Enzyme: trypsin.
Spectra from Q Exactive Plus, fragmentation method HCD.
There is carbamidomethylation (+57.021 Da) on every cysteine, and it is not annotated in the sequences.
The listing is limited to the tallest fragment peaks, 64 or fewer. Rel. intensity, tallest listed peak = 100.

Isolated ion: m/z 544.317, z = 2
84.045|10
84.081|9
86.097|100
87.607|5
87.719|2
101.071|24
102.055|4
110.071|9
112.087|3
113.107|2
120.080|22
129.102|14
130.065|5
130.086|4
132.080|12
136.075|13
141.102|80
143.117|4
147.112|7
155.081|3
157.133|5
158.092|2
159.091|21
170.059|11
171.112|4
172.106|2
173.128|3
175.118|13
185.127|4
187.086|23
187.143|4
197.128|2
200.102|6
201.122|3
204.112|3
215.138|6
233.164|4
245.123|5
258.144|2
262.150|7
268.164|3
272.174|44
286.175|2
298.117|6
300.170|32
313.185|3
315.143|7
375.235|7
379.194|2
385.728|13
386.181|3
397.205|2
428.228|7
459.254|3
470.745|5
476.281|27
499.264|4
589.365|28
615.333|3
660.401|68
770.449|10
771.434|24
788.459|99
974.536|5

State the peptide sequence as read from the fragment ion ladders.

At charge 2+, a precursor m/z of 544.317 gives a neutral mass of 1086.619 Da.

With water plus a proton (19.018) as the starting point, the y ladder from the C-terminus reads:
y1 175.118: +156.100 = R
y2 262.150: +87.032 = S
y3 375.235: +113.085 = L/I
y4 476.281: +101.046 = T
y5 589.365: +113.084 = L/I
y6 660.401: +71.036 = A
y7 788.459: +128.058 = Q
y8 974.536: +186.077 = W
From the last y ion to the whole peptide (MH+): 113.09 = L/I

The b ions, taken from the N-terminus, build up from a proton (1.007):
b2 300.170: +299.163 = possibly L/I + W
b3 428.228: +128.058 = Q
b4 499.264: +71.036 = A

Peptide matched to the spectrum: LWQAITLSR, computed mass 1086.619 Da. The steps do not tell L from I, so the letters chosen there are not shown by the ladders.

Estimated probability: 99%
Fragment annotation: Q-17 immonium (84.045), L/I immonium (86.097), Q immonium (101.071), R-17 immonium (112.087), int AI-28 (157.133), y1-17 (158.092), W immonium (159.091), int QA-28 (172.106), int LS-28 (173.128), y1 (175.118), int AI (185.127), int IT-28 (187.143), int IT-18 (197.128), int QA (200.102), int LS (201.122), int IT (215.138), y2-17 (245.123), y2 (262.150), int AIT-18 (268.164), a2 (272.174), int AIT (286.175), b2 (300.170), int QAI (313.185), int WQ (315.143), y3 (375.235), y7-18^2 (385.728), int WQA (386.181), b3 (428.228), y4-17 (459.254), y4 (476.281), b4 (499.264), y5 (589.365), y6 (660.401), y7-18 (770.449), y7-17 (771.434), y7 (788.459), y8 (974.536)